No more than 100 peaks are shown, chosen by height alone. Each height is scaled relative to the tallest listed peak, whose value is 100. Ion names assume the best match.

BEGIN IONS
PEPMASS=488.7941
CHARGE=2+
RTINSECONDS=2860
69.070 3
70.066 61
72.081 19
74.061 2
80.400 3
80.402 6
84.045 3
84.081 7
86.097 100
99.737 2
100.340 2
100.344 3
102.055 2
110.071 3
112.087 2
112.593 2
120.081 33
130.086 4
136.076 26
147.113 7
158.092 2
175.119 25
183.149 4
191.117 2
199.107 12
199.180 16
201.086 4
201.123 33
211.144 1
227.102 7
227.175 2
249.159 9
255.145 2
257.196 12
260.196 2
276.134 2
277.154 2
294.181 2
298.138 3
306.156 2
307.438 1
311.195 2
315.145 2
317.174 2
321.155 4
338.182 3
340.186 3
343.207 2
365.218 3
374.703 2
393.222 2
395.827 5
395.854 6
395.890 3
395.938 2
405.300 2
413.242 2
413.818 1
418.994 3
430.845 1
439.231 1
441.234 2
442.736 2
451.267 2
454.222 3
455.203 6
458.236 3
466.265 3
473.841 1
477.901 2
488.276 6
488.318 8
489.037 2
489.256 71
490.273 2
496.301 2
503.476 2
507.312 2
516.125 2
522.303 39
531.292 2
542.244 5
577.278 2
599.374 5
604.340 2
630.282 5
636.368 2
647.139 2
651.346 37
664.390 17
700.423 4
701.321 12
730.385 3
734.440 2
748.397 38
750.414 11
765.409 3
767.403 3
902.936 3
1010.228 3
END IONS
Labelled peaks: y1 +K = 147.11; y2 +F = 294.18; y3 +A = 365.22; y4 +T = 466.27; y6 +AV = 636.37; y7 +N = 750.41; b2 +IL = 227.18; y1-NH3 = 130.09; y2-NH3 = 277.15; a2 = 199.18; V immonium = 72.08; T immonium = 74.06; K-NH3 immonium = 84.08; L/I immonium = 86.10; F immonium = 120.08
What it could be:
* ILNAVTAFK - 99%
Modifications: none; Calculated monoisotopic mass: 975.5753 Da; Share of listed intensity explained: 27%; Bonds covered: 6 of 8; From protein: non-specific serine/threonine protein kinase (G4VIN1); Protein's organism: Schistosoma mansoni; Measured neutral mass: 975.574 Da
Apparently also in the isolation window: DIPEALYR, 2+, precursor 488.76. Ions: y1 = 175.12; y2 = 338.18; y3 = 451.27; y4 = 522.30; y5 = 651.35; y6 = 748.40

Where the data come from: The biological material was derived from Schistosoma mansoni. Sample details: material: esophageal fragment of adult worm; time: adult, 45 days after mouse infection. Protease: trypsin. MS/MS acquired on Q Exactive HF.